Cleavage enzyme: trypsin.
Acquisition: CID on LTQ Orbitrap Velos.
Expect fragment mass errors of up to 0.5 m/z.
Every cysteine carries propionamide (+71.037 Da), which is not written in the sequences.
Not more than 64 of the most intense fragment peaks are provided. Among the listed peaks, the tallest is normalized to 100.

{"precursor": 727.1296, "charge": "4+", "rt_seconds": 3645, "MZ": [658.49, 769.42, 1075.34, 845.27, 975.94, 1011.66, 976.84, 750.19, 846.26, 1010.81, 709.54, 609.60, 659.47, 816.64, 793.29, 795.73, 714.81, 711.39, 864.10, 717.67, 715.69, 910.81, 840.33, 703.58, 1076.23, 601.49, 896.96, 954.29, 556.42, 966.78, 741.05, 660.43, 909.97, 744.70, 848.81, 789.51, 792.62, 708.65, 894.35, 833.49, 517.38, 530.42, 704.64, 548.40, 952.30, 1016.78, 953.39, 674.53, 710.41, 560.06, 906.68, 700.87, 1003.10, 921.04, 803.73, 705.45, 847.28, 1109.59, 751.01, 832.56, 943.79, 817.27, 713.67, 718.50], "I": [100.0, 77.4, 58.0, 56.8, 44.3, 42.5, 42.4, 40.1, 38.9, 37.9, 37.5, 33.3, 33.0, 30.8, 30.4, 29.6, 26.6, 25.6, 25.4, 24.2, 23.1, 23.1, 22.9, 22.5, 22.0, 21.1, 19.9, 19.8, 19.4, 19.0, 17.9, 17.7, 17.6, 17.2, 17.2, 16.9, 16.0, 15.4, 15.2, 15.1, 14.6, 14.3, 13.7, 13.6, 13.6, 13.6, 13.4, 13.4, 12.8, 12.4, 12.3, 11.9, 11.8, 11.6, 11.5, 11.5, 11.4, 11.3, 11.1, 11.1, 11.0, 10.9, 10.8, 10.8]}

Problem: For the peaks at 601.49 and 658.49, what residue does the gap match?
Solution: For a gap of 57.00, the match is glycine (G), with residue mass 57.02.

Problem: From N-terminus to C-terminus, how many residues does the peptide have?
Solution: 28 residues.

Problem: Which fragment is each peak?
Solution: 530.42 = y6, 601.49 = y7, 658.49 = y8, 795.73 = y16²⁺, 845.27 = y17²⁺, 952.30 = y19²⁺, 1016.78 = y20²⁺, 560.06 = b10²⁺, 609.60 = b11²⁺, 709.54 = b13²⁺, 832.56 = b15²⁺, 1010.81 = b18²⁺, 1075.34 = b19²⁺, 769.42 = b21³⁺, 816.64 = b23³⁺, 750.19 = b20³⁺ or b14-H2O²⁺, 659.47 = y8 13C

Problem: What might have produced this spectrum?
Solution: NKGFQVAEEDVVTVM[+15.9949]LEDKVGAAAAVAK
Probability: 99%

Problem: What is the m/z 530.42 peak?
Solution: m/z 530.42 is labelled y6, which refers to the last 6 residues (AAAVAK), charge 1+.

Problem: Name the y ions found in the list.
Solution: y6, y7, y8, y16, y17, y19 and y20.

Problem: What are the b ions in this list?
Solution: b10, b11, b13, b15, b18, b19, b21 and b23.

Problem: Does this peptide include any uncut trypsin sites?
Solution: 2, after K2 and K19.